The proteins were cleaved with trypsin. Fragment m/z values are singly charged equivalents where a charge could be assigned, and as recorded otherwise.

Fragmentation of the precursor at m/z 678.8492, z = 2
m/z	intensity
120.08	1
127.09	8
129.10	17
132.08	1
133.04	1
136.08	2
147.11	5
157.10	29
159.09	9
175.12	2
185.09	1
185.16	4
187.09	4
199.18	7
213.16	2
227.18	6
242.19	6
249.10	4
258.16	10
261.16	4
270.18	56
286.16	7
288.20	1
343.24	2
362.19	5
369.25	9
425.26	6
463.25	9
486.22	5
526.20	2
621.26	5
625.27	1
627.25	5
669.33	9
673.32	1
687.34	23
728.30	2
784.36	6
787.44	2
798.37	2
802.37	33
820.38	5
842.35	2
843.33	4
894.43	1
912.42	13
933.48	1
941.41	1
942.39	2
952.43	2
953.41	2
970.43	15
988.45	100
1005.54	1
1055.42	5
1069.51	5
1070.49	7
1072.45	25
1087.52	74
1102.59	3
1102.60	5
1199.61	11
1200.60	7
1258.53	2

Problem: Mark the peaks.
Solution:
| m/z | ion |
|---|---|
| 129.10 | a1 |
| 147.11 | y1 |
| 157.10 | b1 |
| 159.09 | imm. W |
| 185.16 | int(IV-CO) |
| 213.16 | int(IV) |
| 242.19 | a2 |
| 258.16 | int(VW-CO) |
| 261.16 | y2 |
| 270.18 | b2 |
| 286.16 | int(VW) |
| 369.25 | b3 |
| 463.25 | y4 |
| 486.22 | y8-NH3 2+ |
| 526.20 | int(WDSH) |
| 669.33 | y6-H2O |
| 687.34 | y6 |
| 784.36 | y7-H2O |
| 802.37 | y7 |
| 970.43 | y8-H2O |
| 988.45 | y8 |
| 1069.51 | y9-H2O |
| 1070.49 | y9-NH3 |
| 1087.52 | y9 |
| 1200.60 | y10 |

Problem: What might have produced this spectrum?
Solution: (carb)-LIVWDSHTTNK (85%)